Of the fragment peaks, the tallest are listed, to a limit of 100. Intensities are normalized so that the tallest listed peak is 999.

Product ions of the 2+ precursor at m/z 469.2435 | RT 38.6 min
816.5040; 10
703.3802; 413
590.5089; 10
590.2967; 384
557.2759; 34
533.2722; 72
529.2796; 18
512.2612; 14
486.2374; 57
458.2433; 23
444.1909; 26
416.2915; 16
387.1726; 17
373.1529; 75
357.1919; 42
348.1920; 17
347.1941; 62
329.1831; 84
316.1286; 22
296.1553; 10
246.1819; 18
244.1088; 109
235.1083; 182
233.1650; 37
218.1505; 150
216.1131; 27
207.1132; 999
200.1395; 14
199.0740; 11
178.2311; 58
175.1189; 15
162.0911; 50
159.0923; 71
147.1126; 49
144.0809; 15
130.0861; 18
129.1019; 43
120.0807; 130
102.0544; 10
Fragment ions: [(147.1126, "y1"), (218.1505, "y2"), (347.1941, "y3"), (533.2722, "y4"), (590.2967, "y5"), (703.3802, "y6"), (235.1083, "b2"), (348.1920, "b3"), (129.1019, "y1-H2O"), (130.0861, "y1-NH3"), (200.1395, "y2-H2O"), (329.1831, "y3-H2O"), (207.1132, "a2"), (216.1131, "GW-CO internal"), (244.1088, "GW internal"), (316.1286, "WE internal"), (357.1919, "LGW internal"), (373.1529, "GWE internal"), (444.1909, "GWEA internal"), (486.2374, "LGWE internal"), (102.0544, "imm(E)"), (120.0807, "imm(F)"), (159.0923, "imm(W)")]
Plausible peptides:
1. SFLGWEAK: 99%
Molecular formula: C45H64N10O12
Precursor error: +2.1 ppm
Share of listed intensity explained: 90%
Backbone bonds with an ion: 6 of 7
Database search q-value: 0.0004
From protein: Uncharacterized protein (I4F81_002140, A0ACC3BNJ6)
Order taken from the database: S1-F2

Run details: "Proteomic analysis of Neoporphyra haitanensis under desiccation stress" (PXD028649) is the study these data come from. Sample species: Pyropia haitanensis. Experimental condition: material: thalli; treatment: desiccation to 5% relative water content. Proteolysis: trypsin. Fragmentation: HCD; instrument: Orbitrap Fusion Lumos.